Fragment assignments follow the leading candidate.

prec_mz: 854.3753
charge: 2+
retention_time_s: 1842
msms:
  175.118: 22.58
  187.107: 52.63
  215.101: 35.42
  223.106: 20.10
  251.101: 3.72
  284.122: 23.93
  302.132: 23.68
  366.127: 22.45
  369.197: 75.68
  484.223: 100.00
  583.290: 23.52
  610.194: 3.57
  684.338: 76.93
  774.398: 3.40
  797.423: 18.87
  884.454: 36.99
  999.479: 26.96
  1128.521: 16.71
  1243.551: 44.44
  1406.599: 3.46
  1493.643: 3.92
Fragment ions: 484.223 is y4 | 684.338 is y6 | 369.197 is y3 | 187.107 is a2 | 1243.551 is y11 | 884.454 is y8 | 215.101 is b2 | 999.479 is y9 | 284.122 is b3-H2O | 302.132 is b3 | 583.290 is y5 | 175.118 is y1 | 366.127 is internal SYD | 223.106 is internal SY-CO | 797.423 is y7 | 1128.521 is y10 | 1493.643 is y13 | 251.101 is internal SY | 1406.599 is y12
Possible sequences:
1. DVSYDEDSITVDGHR	confident
Elemental formula: C70H106N20O30
Calculated monoisotopic mass: 1706.7384 Da
Precursor error: -1.4 ppm
Explained intensity: 99%
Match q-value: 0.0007
Measured neutral mass: 1706.736 Da

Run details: Experimental condition: organism: Homo sapiens; material: dental calculus (archaeological); extract: SP3 protein extraction, trypsin digest. Cleavage enzyme: trypsin. Instrument used: Q Exactive.